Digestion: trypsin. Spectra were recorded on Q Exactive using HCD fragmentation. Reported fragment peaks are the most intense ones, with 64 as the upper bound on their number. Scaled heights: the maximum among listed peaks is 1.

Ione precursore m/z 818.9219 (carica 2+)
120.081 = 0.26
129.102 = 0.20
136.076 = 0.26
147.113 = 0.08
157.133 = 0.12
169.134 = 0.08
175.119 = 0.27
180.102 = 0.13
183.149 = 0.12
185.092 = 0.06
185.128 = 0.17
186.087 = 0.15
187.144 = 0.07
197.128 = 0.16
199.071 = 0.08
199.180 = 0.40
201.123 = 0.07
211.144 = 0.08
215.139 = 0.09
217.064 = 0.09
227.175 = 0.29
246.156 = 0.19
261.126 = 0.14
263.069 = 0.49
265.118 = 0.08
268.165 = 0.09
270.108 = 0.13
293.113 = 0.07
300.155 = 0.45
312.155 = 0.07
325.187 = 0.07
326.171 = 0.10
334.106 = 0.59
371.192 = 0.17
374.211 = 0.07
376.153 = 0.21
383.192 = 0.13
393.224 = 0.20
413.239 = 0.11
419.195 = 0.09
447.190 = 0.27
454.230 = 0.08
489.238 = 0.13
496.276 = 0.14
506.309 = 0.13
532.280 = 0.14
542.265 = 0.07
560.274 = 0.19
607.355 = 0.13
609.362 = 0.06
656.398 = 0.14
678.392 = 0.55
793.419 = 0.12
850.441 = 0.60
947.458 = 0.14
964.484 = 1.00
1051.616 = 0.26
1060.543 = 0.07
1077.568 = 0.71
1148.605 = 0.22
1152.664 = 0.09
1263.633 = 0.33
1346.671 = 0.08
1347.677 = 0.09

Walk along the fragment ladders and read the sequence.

Precursor m/z 818.9219, charge 2+, neutral mass 1635.829 Da.

The y-ion series, read from the C-terminus, with a start of 19.018 (water plus a proton):
y1 175.119: +156.101 = R
y2 246.156: +71.037 = A
y3 393.224: +147.068 = F
y4 506.309: +113.085 = L/I
y5 607.355: +101.046 = T
y6 678.392: +71.037 = A
y7 793.419: +115.027 = D
y8 850.441: +57.022 = G
y9 964.484: +114.043 = N
y10 1077.568: +113.084 = L/I
y11 1148.605: +71.037 = A
y12 1263.633: +115.028 = D
Going from the last y ion to the whole peptide (MH+): 373.20 = an unassigned stretch

b ions: N-terminus first, starting mass one proton (1.007):
b2 227.175: +226.168 = a mass that would fit L/I + L/I
b3 374.211: +147.036 = M(+15.99)
b4 489.238: +115.027 = D
b5 560.274: +71.036 = A

That gives [226.168 Da]M[Oxidation]DALNGDATLFAR; these steps do not settle the rest. Any L could be I.

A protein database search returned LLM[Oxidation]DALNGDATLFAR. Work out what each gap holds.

LL accounts for the 226.168 gap (calc. 226.168).
Its calculated mass is 1635.829 Da, and the precursor gives 1635.829.

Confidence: 99%
Ion assignments: imm(F) (120.081) | internal AL-CO (157.133) | y1 (175.119) | internal AL (185.128) | internal TL-CO (187.144) | internal TL-H2O (197.128) | a2 (199.180) | internal TL (215.139) | b2 (227.175) | y2 (246.156) | internal LM[Oxidation] (261.126) | internal M[Oxidation]D (263.069) | internal M[Oxidation]DA (334.106) | b3 (374.211) | internal LM[Oxidation]D (376.153) | y3 (393.224) | internal LM[Oxidation]DA (447.190) | b4 (489.238) | b5-CH4SO (496.276) | y4 (506.309) | a5 (532.280) | b5-H2O (542.265) | b5 (560.274) | y5 (607.355) | b6-CH4SO (609.362) | y6 (678.392) | y7 (793.419) | y8 (850.441) | y9-NH3 (947.458) | y9 (964.484) | y10-NH3 (1060.543) | y10 (1077.568) | y11 (1148.605) | y12 (1263.633) | y13-CH4SO (1346.671) | y13-CH4SO iso1 (1347.677)
Probable co-eluting peptide: ADLALTPLNAPVAIEK, 2+, precursor 818.47. Ions: y1 (147.113) | b3 (300.155) | b4 (371.192) | y6 (656.398) | y10 (1051.616) | y11 (1152.664)